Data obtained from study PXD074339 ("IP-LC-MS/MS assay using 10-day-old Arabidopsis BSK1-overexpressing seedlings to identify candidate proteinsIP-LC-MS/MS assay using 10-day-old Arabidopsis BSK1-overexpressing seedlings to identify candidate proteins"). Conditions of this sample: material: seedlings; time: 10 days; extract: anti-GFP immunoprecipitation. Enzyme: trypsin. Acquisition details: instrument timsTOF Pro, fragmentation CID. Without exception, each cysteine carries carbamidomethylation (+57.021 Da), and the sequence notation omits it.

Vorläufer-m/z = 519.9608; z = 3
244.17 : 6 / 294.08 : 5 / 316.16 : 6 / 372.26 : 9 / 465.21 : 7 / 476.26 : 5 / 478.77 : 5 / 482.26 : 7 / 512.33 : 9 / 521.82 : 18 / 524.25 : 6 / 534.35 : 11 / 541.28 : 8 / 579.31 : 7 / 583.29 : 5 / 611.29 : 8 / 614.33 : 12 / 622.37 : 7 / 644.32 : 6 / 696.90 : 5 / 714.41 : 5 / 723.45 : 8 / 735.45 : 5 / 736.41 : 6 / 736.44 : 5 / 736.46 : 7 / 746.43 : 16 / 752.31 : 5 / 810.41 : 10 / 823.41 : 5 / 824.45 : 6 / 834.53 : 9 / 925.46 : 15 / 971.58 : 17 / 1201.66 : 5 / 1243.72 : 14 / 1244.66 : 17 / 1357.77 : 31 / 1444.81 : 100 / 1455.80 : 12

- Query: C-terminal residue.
  That is lysine (K).

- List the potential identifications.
  LSLSDAHVLSYKPK
Conf.: confident

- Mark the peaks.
  1444.81 y13, 1357.77 y12, 521.82 y9^2+, 1244.66 y11, 971.58 y8, 614.33 y11-NH3^2+, 372.26 y3, 834.53 y7, 622.37 y5, 579.31 y10^2+, 244.17 y2, 735.45 y6

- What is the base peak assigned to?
  The signal at m/z 1444.81 is annotated y13: the last 13 residues (SLSDAHVLSYKPK), charge 1+.

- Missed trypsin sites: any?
  No missed sites.

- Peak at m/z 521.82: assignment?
  That's y9^2+ at m/z 521.82, in other words the last 9 residues (AHVLSYKPK), charge 2+.

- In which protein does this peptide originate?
  Photosynthetic NDH subunit of subcomplex B 2, chloroplastic (PNSB2, Q94AQ8), residues 65 to 78; number of other genes with the same peptide: 3.